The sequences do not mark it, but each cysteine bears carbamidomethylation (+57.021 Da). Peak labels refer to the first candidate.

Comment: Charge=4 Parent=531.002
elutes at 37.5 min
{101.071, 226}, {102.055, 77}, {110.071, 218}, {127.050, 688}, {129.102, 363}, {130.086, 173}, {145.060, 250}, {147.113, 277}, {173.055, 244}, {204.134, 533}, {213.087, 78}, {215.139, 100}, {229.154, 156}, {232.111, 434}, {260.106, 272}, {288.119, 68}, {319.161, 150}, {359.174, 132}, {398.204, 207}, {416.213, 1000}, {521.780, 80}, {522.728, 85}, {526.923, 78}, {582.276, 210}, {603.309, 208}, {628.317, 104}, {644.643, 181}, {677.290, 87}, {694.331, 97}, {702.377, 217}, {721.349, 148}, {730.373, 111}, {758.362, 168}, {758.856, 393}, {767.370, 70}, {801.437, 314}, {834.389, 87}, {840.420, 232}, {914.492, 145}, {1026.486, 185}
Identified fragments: y1 147.11; y2 204.13; y3 319.16; y4 416.21; y11++ 628.32; y13++ 721.35; y14+++ 526.92; b2 173.06; y1-H2O 129.10; y1-NH3 130.09; y4-H2O 398.20; a2 145.06; imm. Q 101.07; imm. E 102.06; imm. H 110.07
Potential peptides:
- GDQELHGEPTRIQEDPN(deam)GK, 90%
Monoisotopic mass: 2119.9770 Da
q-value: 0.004
Species: Homo sapiens
Observed mass: 2119.979 Da
Order not fixed by the main ion series: G1-D2, Q3-L5, G7-E8, P9-D15

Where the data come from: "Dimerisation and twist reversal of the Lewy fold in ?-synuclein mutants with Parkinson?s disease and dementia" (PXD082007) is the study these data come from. The sample was obtained from Homo sapiens. The sample: material: brain; extract: sarkosyl-insoluble fraction; method: label-free LC-MS/MS, Q Exactive Plus. Digestion protease: trypsin. Fragmentation mode: HCD.